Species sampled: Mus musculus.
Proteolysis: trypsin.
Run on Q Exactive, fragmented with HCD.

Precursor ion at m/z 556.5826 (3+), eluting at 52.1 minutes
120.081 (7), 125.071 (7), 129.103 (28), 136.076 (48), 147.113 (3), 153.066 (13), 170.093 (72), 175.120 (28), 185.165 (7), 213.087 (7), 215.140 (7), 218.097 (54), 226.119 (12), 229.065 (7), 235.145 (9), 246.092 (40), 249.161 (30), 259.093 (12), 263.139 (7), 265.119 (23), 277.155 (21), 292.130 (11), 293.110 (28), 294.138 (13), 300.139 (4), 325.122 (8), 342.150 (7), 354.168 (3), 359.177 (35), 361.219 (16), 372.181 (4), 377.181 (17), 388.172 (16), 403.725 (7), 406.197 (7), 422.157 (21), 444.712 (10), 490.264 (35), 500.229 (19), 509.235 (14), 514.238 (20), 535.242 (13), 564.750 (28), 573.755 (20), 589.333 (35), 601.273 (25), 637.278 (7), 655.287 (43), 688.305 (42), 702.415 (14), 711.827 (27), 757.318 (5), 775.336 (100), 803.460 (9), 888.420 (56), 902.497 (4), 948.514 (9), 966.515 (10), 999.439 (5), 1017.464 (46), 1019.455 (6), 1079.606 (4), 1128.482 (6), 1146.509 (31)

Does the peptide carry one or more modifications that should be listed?
Modifications to report: none.

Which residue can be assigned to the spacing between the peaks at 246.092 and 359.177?
The peaks are 113.085 apart, matching leucine or isoleucine (L/I) with residue mass 113.084.

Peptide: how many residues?
It has 14 residues.

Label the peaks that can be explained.
175.120 (y1) | 377.181 (y3) | 514.238 (y4) | 601.273 (y5) | 688.305 (y6) | 775.336 (y7) | 388.172 (y7++) | 888.420 (y8) | 444.712 (y8++) | 1017.464 (y9) | 509.235 (y9++) | 1146.509 (y10) | 573.755 (y10++) | 655.287 (y11++) | 711.827 (y12++) | 246.092 (b2) | 359.177 (b3) | 292.130 (y5-H2O++) | 757.318 (y7-H2O) | 999.439 (y9-H2O) | 500.229 (y9-H2O++) | 1128.482 (y10-H2O) | 564.750 (y10-H2O++) | 229.065 (b2-NH3) | 342.150 (b3-NH3) | 637.278 (b11-H2O++) | 218.097 (a2) | 249.161 (int(LY-CO)) | 259.093 (int(EE)) | 277.155 (int(LY)) | 406.197 (int(LYE)) | 422.157 (int(YEE)) | 535.242 (int(LYEE)) | 136.076 (imm(Y))

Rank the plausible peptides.
NMLYEELSSSHSDR
Confidence: 99%